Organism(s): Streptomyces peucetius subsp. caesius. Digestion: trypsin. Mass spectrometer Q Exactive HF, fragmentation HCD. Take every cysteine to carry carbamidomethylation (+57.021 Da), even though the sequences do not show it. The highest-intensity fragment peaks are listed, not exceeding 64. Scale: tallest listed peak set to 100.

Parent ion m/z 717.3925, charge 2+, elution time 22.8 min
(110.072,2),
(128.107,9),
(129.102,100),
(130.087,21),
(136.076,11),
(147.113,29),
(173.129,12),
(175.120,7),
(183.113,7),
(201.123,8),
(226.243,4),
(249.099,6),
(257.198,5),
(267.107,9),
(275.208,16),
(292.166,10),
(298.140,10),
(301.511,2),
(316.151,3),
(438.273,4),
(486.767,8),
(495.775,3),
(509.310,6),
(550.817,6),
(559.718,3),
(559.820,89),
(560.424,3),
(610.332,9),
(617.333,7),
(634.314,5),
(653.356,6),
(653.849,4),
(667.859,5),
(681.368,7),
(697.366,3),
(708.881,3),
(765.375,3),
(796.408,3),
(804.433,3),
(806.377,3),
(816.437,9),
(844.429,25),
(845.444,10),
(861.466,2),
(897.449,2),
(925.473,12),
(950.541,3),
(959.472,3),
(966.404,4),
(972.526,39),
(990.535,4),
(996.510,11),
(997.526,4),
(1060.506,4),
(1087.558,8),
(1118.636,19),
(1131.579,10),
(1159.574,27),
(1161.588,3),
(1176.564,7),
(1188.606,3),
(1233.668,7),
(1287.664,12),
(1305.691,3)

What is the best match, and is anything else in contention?
VTDPAGRVEAYKK
How sure: very strong

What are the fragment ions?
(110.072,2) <unknown>,
(128.107,9) <unknown>,
(129.102,100) <y1-H2O>,
(130.087,21) <y1-NH3>,
(136.076,11) <Imm-Y>,
(147.113,29) <y1>,
(173.129,12) <a2>,
(175.120,7) <unknown>,
(183.113,7) <b2-H2O>,
(201.123,8) <b2>,
(226.243,4) <unknown>,
(249.099,6) <unknown>,
(257.198,5) <y2-H2O>,
(267.107,9) <unknown>,
(275.208,16) <y2>,
(292.166,10) <internal YK>,
(298.140,10) <b3-H2O>,
(301.511,2) <unknown>,
(316.151,3) <b3>,
(438.273,4) <y3>,
(486.767,8) <unknown>,
(495.775,3) <unknown>,
(509.310,6) <y4>,
(550.817,6) <y10-H2O²⁺>,
(559.718,3) <unknown>,
(559.820,89) <y10²⁺>,
(560.424,3) <unknown>,
(610.332,9) <internal PAGRVE>,
(617.333,7) <y11²⁺>,
(634.314,5) <unknown>,
(653.356,6) <unknown>,
(653.849,4) <unknown>,
(667.859,5) <y12²⁺>,
(681.368,7) <unknown>,
(697.366,3) <b7>,
(708.881,3) <precursor-NH3²⁺>,
(765.375,3) <unknown>,
(796.408,3) <unknown>,
(804.433,3) <unknown>,
(806.377,3) <unknown>,
(816.437,9) <unknown>,
(844.429,25) <unknown>,
(845.444,10) <unknown>,
(861.466,2) <unknown>,
(897.449,2) <unknown>,
(925.473,12) <b9>,
(950.541,3) <y8>,
(959.472,3) <unknown>,
(966.404,4) <unknown>,
(972.526,39) <unknown>,
(990.535,4) <unknown>,
(996.510,11) <b10>,
(997.526,4) <unknown>,
(1060.506,4) <unknown>,
(1087.558,8) <unknown>,
(1118.636,19) <y10>,
(1131.579,10) <a11>,
(1159.574,27) <b11>,
(1161.588,3) <unknown>,
(1176.564,7) <unknown>,
(1188.606,3) <unknown>,
(1233.668,7) <y11>,
(1287.664,12) <b12>,
(1305.691,3) <unknown>

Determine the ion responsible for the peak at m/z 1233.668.
For m/z 1233.668, the assignment is y11: the last 11 residues (DPAGRVEAYKK), charge 1+.